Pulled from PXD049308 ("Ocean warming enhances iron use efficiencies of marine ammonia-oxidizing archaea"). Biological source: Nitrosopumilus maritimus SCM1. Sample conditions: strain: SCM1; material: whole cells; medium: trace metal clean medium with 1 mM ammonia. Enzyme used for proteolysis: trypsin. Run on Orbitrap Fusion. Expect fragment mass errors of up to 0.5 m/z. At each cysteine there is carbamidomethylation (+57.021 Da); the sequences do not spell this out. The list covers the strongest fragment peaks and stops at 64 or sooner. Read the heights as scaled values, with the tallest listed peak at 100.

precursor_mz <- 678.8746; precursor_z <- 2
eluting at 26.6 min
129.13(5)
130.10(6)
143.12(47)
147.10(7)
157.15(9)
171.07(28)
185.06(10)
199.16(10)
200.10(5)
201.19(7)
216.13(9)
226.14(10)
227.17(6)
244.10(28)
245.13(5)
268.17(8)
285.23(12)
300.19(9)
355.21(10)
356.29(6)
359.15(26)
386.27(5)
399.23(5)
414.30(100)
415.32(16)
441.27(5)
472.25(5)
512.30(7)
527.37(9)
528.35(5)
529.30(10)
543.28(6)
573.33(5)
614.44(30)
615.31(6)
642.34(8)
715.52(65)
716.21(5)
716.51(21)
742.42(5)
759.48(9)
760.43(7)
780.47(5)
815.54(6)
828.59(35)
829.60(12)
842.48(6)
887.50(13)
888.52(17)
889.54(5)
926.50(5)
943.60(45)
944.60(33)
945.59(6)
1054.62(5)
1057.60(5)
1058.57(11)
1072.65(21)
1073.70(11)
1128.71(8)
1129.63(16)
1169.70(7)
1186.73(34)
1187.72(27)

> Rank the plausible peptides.
AVNEDITSLPGIK 99%

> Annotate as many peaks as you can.
mz,ion
129.13,y1-H2O
130.10,y1-NH3
143.12,a2
147.10,y1
171.07,b2
268.17,b3-NH3
285.23,b3
300.19,y3-NH3
386.27,a4
414.30,y4 or b4
512.30,b5-NH3
527.37,y5
529.30,b5
614.44,y6
615.31,y6 isotope
642.34,b6
715.52,y7
828.59,y8
829.60,y8 isotope
943.60,y9
944.60,y9 isotope
1054.62,y10-H2O
1072.65,y10
1073.70,y10 isotope
1169.70,y11-NH3
1186.73,y11
1187.72,y11 isotope

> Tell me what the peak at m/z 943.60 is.
The peak at m/z 943.60 is the ion y9, which here means the last 9 residues (DITSLPGIK), charge 1+.